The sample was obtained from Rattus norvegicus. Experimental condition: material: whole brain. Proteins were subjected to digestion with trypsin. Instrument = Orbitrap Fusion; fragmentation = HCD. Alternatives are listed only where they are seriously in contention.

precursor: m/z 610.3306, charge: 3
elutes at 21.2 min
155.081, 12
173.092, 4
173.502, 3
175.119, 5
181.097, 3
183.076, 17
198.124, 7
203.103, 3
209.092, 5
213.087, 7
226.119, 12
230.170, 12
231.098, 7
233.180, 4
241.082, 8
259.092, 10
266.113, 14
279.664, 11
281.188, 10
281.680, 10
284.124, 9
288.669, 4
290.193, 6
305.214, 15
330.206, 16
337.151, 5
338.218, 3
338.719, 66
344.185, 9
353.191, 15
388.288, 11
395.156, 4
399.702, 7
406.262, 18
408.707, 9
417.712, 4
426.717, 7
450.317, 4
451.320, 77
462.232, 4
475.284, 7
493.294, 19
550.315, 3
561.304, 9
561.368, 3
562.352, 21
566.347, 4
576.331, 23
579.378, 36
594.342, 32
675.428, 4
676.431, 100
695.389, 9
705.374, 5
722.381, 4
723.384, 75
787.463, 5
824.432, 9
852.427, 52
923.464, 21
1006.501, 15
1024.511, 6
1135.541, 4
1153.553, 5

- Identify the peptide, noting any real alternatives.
  * [TMTpro]-TSTEEATEPQK[TMTpro] - 99%

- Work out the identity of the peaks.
  155.081	AT-H2O internal
173.092	AT internal
198.124	PQ-CO internal
203.103	TE-CO internal
213.087	TE-H2O internal
226.119	PQ internal
231.098	TE internal
241.082	EE-H2O internal
259.092	EE internal
281.680	y(2)-NH3^2
290.193	y(2)^2
305.214	intact tag
330.206	y(3)-NH3^2
338.719	y(3)^2
406.262	b(1)
451.320	y(1)
475.284	b(2)-H2O
493.294	b(2)
561.368	y(2)-H2O
562.352	y(2)-NH3
566.347	a(3)
576.331	b(3)-H2O
579.378	y(2)
594.342	b(3)
676.431	y(3)
695.389	a(4)
705.374	b(4)-H2O
723.384	b(4)
787.463	y(4)-H2O
824.432	a(5)
852.427	b(5)
923.464	b(6)
1006.501	b(7)-H2O
1024.511	b(7)
1135.541	b(8)-H2O
1153.553	b(8)

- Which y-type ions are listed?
  y1, y2 and y3.